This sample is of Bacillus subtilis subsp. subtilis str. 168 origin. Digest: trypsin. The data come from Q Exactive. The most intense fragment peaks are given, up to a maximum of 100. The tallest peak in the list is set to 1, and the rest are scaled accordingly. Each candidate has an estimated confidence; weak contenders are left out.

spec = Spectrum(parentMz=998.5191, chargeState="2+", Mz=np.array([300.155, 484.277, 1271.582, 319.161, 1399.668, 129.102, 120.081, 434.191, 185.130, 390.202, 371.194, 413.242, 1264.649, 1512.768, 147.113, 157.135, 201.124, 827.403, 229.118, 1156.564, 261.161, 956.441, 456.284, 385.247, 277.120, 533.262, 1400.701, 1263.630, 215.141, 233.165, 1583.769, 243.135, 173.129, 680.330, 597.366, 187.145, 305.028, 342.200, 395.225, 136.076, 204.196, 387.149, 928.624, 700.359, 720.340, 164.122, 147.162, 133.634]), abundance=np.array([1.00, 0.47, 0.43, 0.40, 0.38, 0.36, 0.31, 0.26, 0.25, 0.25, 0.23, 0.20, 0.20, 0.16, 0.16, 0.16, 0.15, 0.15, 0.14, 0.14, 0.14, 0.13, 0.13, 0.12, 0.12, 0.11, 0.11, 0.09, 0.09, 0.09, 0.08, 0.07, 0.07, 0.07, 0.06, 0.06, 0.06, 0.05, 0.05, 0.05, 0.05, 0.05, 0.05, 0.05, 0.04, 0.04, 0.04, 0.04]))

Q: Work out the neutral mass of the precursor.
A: With 1.00728 as the proton mass, (m/z − 1.00728) × 2 = 1995.024 Da.

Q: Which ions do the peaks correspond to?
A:
m/z 147.113: y1 +K
m/z 319.161: y3 +GD
m/z 434.191: y4 +D
m/z 533.262: y5 +V
m/z 680.330: y6 +F
m/z 827.403: y7 +F
m/z 956.441: y8 +E
m/z 1156.564: y10 +SI
m/z 1271.582: y11 +D
m/z 1399.668: y12 +K
m/z 1512.768: y13 +I
m/z 185.130: b2 +AL
m/z 300.155: b3 +D
m/z 413.242: b4 +I
m/z 484.277: b5 +A
m/z 597.366: b6 +I
m/z 129.102: y1-H2O
m/z 395.225: b4-H2O
m/z 157.135: a2
m/z 385.247: a4
m/z 456.284: a5
m/z 173.129: internal-SI-CO
m/z 201.124: internal-SI
m/z 215.141: internal-IE-CO
m/z 229.118: internal-LD
m/z 243.135: internal-IE
m/z 277.120: internal-EF
m/z 390.202: internal-IEF
m/z 120.081: Imm-F

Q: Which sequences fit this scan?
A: ALDIAIKDSIEFFVDGDK, secure